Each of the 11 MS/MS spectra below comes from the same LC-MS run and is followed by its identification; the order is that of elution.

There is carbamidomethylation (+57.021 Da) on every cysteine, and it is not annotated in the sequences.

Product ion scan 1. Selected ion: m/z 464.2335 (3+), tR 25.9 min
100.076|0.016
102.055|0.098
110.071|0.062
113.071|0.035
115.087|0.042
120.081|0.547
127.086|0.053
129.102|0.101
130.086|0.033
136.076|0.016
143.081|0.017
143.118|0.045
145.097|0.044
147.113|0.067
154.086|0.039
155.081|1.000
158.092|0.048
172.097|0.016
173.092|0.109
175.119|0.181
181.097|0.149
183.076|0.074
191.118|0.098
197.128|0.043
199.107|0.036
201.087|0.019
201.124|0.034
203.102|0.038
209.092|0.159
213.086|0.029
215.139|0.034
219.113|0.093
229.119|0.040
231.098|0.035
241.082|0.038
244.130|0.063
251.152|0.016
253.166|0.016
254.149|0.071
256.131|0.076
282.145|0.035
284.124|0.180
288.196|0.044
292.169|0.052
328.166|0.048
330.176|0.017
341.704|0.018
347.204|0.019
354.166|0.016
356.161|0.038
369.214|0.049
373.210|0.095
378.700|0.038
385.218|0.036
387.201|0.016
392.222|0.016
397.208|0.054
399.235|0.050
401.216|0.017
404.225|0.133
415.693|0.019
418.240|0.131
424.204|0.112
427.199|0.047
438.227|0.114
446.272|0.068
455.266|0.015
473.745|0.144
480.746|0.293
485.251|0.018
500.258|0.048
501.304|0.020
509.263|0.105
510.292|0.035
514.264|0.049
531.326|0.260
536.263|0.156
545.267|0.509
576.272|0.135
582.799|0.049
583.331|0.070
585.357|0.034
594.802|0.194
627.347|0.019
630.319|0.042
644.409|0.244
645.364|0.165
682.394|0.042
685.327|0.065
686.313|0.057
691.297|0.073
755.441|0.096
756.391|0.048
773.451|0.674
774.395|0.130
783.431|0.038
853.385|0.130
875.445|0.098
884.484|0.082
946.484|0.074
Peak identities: {"102.055": "a1", "120.081": "F immonium", "129.102": "y1-18", "130.086": "y1-17", "147.113": "y1", "199.107": "a2", "209.092": "b2-18", "251.152": "y4^2", "356.161": "b3-18", "373.210": "y3", "378.700": "y7-18^2", "387.201": "internal PFAA", "427.199": "b4-18", "438.227": "y8^2", "473.745": "y9^2", "500.258": "y10-18^2", "501.304": "y4", "509.263": "y10^2", "582.799": "y11^2", "627.347": "y6-18", "645.364": "y6", "756.391": "y7-18", "774.395": "y7", "875.445": "y8", "946.484": "y9"}
ID: EPFAATEGSKPEK
Conf.: confident
Chemical formula: C61H95N15O22; Calculated mass: 1389.6776 Da; Mass error: +0.8 ppm; Bond coverage: 9 of 12; Organism: Amycolatopsis mediterranei
Likely also present: SGVVHGLTR, 2+, precursor 463.26. Ions: y1 175.119, b3 244.130, y4 446.272, y5 583.331, y6 682.394

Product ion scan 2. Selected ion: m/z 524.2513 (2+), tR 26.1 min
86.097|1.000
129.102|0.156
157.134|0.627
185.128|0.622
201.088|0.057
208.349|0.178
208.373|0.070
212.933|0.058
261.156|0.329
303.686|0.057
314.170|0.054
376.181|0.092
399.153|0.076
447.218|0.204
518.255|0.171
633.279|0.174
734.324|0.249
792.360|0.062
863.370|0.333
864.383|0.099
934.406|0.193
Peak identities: {"86.097": "L/I immonium", "129.102": "y1-18", "157.134": "a2", "185.128": "b2", "201.088": "internal AE", "261.156": "y2", "314.170": "b3", "376.181": "y3", "447.218": "y4", "518.255": "y5", "633.279": "y6", "734.324": "y7", "863.370": "y8", "934.406": "y9"}
ID: LAETDAADNK
Conf.: confident
Chemical formula: C42H70N12O19; Calculated mass: 1046.4880 Da; Mass error: +0.0 ppm; Bond coverage: 8 of 9; Organism: Amycolatopsis mediterranei

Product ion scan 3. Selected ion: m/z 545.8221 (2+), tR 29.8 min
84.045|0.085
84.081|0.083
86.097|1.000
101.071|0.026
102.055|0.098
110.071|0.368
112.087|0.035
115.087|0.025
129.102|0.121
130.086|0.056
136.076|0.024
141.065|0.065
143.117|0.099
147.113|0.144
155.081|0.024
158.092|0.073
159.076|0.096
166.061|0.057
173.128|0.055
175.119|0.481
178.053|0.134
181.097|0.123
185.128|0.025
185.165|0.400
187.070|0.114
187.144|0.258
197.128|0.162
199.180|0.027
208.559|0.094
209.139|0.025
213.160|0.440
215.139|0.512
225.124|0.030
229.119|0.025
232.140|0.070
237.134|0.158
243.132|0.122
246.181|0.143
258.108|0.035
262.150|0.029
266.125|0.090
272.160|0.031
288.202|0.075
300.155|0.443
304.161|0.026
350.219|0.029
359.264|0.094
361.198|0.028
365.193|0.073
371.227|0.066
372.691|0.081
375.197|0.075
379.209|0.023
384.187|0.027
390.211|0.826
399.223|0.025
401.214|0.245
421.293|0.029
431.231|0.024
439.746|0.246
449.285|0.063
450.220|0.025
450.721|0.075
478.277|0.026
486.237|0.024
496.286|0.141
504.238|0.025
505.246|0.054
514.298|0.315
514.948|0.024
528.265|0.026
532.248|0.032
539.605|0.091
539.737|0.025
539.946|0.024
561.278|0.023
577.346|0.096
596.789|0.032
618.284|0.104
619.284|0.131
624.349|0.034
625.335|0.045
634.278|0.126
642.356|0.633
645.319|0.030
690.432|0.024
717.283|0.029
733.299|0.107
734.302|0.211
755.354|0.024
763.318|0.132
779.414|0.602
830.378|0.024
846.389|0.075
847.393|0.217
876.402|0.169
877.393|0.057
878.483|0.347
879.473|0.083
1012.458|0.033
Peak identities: {"84.045": "E-18 immonium", "86.097": "L/I immonium", "101.071": "Q immonium", "102.055": "E immonium", "110.071": "H immonium", "112.087": "R-17 immonium", "158.092": "y1-17", "175.119": "y1", "185.165": "a2", "209.139": "internal VH-28", "213.160": "b2", "237.134": "internal VH", "266.125": "internal HQ", "304.161": "y2", "350.219": "internal LVH", "365.193": "internal VHQ", "379.209": "internal HQL", "384.187": "y3-17", "390.211": "y6^2", "401.214": "y3", "421.293": "a4", "431.231": "y7-17^2", "439.746": "y7^2", "449.285": "b4", "478.277": "internal LVHQ", "496.286": "y8^2", "514.298": "y4", "577.346": "b5", "624.349": "y5-18", "625.335": "y5-17", "642.356": "y5", "690.432": "b6", "779.414": "y6", "878.483": "y7"}
ID: VLVHQLPER
Conf.: confident
Chemical formula: C49H83N15O13; Calculated mass: 1089.6295 Da; Mass error: +0.2 ppm; Bond coverage: 8 of 8; Organism: Amycolatopsis mediterranei
Likely also present: ELLDNEAER, 2+, precursor 544.76. Ions: b2 243.132, y3 375.197, y4 504.238, y5 618.284, y7 846.389

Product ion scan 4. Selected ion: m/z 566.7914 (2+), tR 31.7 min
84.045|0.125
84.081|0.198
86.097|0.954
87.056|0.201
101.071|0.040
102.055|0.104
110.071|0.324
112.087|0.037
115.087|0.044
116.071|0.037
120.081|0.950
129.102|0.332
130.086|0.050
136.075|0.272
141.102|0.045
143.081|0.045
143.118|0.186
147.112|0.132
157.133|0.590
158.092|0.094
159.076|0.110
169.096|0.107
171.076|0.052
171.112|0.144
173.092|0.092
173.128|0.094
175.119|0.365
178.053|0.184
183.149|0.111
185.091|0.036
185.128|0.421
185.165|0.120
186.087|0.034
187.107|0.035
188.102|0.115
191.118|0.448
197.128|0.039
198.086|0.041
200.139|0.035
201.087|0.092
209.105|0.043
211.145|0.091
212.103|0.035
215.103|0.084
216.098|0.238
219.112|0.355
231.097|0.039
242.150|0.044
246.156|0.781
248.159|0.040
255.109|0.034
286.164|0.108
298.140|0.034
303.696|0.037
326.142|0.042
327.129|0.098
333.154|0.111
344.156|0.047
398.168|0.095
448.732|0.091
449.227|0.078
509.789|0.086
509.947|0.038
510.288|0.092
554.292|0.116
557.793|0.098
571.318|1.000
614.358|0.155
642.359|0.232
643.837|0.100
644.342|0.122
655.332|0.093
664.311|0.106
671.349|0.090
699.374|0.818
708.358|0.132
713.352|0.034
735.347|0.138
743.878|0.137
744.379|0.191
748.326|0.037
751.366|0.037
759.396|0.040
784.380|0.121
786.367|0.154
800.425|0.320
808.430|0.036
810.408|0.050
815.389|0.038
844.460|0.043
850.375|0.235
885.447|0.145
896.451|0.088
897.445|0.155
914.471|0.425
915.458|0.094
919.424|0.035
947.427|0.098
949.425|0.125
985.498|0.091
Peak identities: {"86.097": "L/I immonium", "87.056": "N immonium", "112.087": "R-17 immonium", "120.081": "F immonium", "141.102": "internal AP-28", "158.092": "y1-17", "159.076": "internal TG", "169.096": "internal AP", "175.119": "y1", "183.149": "internal PL-28", "186.087": "internal AN", "188.102": "internal NT-28", "191.118": "a2", "198.086": "internal NT-18", "211.145": "internal PL", "216.098": "internal NT", "219.112": "b2", "246.156": "y2", "286.164": "y5^2", "333.154": "b3", "344.156": "y3-17", "448.732": "y9-18^2", "449.227": "y9-17^2", "554.292": "y5-17", "557.793": "p-18^2", "571.318": "y5", "642.359": "y6", "699.374": "y7", "800.425": "y8", "896.451": "y9-18", "897.445": "y9-17", "914.471": "y9", "985.498": "y10"}
ID: FANTGAPLDAR
Conf.: confident
Chemical formula: C49H77N15O16; Calculated mass: 1131.5673 Da; Mass error: +0.9 ppm; Bond coverage: 8 of 10; Organism: Amycolatopsis mediterranei

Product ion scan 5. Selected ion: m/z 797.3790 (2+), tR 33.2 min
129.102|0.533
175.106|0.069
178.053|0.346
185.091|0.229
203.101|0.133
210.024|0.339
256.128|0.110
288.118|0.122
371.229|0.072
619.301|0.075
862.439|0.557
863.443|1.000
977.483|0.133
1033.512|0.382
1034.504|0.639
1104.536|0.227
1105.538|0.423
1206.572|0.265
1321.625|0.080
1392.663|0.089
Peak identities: {"175.106": "a2", "185.091": "b2-18", "203.101": "b2", "256.128": "b3-18", "288.118": "internal TAD", "862.439": "y7", "1033.512": "y9", "1104.536": "y10"}
ID: TTADTAGNPENAYLR
Conf.: probable
Chemical formula: C66H104N20O26; Calculated mass: 1592.7431 Da; Mass error: +0.2 ppm; Bond coverage: 4 of 14; Organism: Amycolatopsis mediterranei

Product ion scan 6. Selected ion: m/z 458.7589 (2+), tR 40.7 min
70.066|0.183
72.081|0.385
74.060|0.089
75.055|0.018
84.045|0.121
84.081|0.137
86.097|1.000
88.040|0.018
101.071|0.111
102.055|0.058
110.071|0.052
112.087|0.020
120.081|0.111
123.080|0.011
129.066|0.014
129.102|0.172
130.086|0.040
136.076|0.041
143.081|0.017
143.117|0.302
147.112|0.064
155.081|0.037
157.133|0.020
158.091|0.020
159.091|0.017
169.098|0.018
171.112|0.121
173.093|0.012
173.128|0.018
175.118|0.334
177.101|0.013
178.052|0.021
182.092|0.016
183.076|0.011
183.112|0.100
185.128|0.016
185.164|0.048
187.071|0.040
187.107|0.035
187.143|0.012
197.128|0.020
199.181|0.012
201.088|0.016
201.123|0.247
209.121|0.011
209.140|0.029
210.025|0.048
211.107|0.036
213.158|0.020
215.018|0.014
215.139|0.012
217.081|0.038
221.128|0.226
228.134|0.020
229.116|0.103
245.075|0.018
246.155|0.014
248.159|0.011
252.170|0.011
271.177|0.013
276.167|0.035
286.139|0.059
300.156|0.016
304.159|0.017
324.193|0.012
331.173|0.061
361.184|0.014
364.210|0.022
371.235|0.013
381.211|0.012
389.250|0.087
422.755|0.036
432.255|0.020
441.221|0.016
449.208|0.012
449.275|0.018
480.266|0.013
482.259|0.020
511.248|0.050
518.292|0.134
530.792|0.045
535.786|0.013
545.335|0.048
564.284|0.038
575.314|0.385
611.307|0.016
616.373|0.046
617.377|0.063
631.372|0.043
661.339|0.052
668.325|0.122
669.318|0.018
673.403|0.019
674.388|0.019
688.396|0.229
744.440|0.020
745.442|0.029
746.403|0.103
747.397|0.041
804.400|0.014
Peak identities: {"72.081": "V immonium", "74.060": "T immonium", "84.045": "E-18 immonium", "86.097": "L/I immonium", "102.055": "a1", "112.087": "R-17 immonium", "143.117": "internal LG-28", "158.091": "y1-17", "171.112": "internal LG", "175.118": "y1", "185.164": "internal VL-28", "187.071": "internal GE", "187.143": "internal IT-28", "197.128": "internal IT-18", "201.123": "a2", "211.107": "b2-18", "213.158": "internal VL", "215.139": "internal IT", "229.116": "b2", "276.167": "y2", "300.156": "internal LGE", "324.193": "b3-18", "371.235": "y3-18", "381.211": "b4-18", "389.250": "y3", "518.292": "y4", "575.314": "y5", "688.396": "y6"}
ID: EVLGEITR
Conf.: confident
Chemical formula: C39H69N11O14; Calculated mass: 915.5025 Da; Mass error: +0.8 ppm; Bond coverage: 6 of 7; Organism: Amycolatopsis mediterranei

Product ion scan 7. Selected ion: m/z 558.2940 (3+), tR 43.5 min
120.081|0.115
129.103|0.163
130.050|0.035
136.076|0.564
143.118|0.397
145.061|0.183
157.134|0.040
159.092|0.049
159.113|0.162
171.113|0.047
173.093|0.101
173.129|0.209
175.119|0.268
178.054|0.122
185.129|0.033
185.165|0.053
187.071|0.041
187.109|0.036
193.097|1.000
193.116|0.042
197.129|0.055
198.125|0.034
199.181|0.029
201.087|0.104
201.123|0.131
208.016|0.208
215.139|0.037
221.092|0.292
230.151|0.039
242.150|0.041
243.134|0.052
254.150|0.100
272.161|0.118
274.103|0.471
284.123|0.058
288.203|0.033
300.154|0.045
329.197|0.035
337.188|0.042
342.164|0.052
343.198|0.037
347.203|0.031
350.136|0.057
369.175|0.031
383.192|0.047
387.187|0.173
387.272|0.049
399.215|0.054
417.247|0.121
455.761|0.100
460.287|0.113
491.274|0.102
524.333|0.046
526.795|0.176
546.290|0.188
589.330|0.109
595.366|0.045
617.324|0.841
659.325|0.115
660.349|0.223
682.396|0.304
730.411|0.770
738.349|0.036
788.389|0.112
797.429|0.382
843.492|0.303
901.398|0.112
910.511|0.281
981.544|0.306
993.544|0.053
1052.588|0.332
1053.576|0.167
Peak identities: {"136.076": "Y immonium", "175.119": "y1", "193.097": "a2", "221.092": "b2", "242.150": "internal VAA", "254.150": "internal ATV-18", "272.161": "internal ATV", "288.203": "y2", "300.154": "internal ALD", "343.198": "internal ATVA", "350.136": "b3", "387.272": "y3", "399.215": "y7^2", "455.761": "y8^2", "491.274": "y9^2", "524.333": "y4", "526.795": "y10^2", "595.366": "y5", "682.396": "y6", "797.429": "y7", "910.511": "y8", "981.544": "y9", "1052.588": "y10"}
ID: GYEATVAALDSAHVLR
Conf.: confident
Chemical formula: C73H117N21O24; Calculated mass: 1671.8580 Da; Mass error: +1.3 ppm; Bond coverage: 12 of 15; Organism: Amycolatopsis mediterranei
Likely also present: SGELLAELER, 2+, precursor 558.80. Ions: b2 145.061, b3 274.103, b4 387.187, y3 417.247, y4 546.290, y5 617.324, y6 730.411, y7 843.492

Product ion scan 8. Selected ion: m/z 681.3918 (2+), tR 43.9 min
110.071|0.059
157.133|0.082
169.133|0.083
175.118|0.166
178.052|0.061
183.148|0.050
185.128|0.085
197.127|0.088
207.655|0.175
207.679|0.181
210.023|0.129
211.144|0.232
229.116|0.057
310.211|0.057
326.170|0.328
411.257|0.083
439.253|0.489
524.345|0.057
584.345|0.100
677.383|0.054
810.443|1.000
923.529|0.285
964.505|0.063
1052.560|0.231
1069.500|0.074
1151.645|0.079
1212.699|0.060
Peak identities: {"169.133": "internal PV-28", "175.118": "y1", "183.148": "a2", "197.127": "internal PV", "211.144": "b2", "229.116": "internal VE", "310.211": "b3", "326.170": "internal PVE", "411.257": "a4", "439.253": "b4", "584.345": "y6", "810.443": "y8", "923.529": "y9", "1052.560": "y10", "1151.645": "y11"}
ID: LPVELPEAPVAAR
Conf.: confident
Chemical formula: C62H104N16O18; Calculated mass: 1360.7715 Da; Mass error: -1.8 ppm; Bond coverage: 6 of 12; Organism: Amycolatopsis mediterranei

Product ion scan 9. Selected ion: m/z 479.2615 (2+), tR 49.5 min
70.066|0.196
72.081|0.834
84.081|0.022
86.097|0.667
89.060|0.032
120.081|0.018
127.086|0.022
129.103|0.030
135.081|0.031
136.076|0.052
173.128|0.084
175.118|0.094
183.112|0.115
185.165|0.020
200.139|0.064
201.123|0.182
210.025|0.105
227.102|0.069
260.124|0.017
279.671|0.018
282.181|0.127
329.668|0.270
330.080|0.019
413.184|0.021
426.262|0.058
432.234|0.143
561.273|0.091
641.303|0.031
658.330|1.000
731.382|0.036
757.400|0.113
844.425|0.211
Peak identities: {"70.066": "P immonium", "72.081": "V immonium", "86.097": "L/I immonium", "173.128": "a2", "175.118": "y1", "183.112": "b2-18", "201.123": "b2", "227.102": "internal PE", "282.181": "b3-18", "329.668": "y5^2", "413.184": "internal PEW", "432.234": "y3", "561.273": "y4", "641.303": "y5-17", "658.330": "y5", "757.400": "y6", "844.425": "y7"}
ID: ISVPEWAR
Conf.: confident
Chemical formula: C44H68N12O12; Calculated mass: 956.5080 Da; Mass error: +0.5 ppm; Bond coverage: 6 of 7; Organism: Amycolatopsis mediterranei

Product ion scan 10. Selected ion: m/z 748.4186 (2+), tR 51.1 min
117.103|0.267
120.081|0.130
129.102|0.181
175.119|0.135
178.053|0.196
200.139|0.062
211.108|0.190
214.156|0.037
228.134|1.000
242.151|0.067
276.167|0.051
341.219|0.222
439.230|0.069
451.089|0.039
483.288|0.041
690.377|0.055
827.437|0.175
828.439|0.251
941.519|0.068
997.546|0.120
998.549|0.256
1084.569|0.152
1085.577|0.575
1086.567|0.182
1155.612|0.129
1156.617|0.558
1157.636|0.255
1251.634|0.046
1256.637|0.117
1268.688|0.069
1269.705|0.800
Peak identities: {"120.081": "F immonium", "175.119": "y1", "200.139": "a2", "211.108": "b2-17", "228.134": "b2", "276.167": "y2", "341.219": "b3", "439.230": "y3", "690.377": "y12-17^2", "827.437": "y6", "997.546": "y8", "1084.569": "y9", "1155.612": "y10", "1268.688": "y11"}
ID: VQLASGIFQIYTR
Conf.: confident
Chemical formula: C69H110N18O19; Calculated mass: 1494.8195 Da; Mass error: +2.1 ppm; Bond coverage: 8 of 12; Organism: Amycolatopsis mediterranei

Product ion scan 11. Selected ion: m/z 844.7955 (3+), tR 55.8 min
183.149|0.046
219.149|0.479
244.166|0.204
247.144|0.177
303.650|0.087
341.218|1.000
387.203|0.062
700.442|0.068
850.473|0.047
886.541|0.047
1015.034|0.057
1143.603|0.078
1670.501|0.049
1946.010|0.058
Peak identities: {"219.149": "a2", "244.166": "y2", "247.144": "b2", "341.218": "y3", "387.203": "b4-18", "700.442": "y6", "850.473": "y16^2", "886.541": "y8", "1015.034": "y19^2", "1143.603": "y22^2", "1946.010": "b19"}
ID: VFGTVEEAIKETGADVSVIFVPPK
Conf.: probable
Chemical formula: C117H186N26O36; Calculated mass: 2531.3523 Da; Mass error: +4.9 ppm; Bond coverage: 8 of 23; Organism: Amycolatopsis mediterranei

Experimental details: Taxonomy: Amycolatopsis mediterranei S699. Recorded for this sample: material: cells. The peptides come from proteins digested with trypsin. The measurements were made on Q Exactive.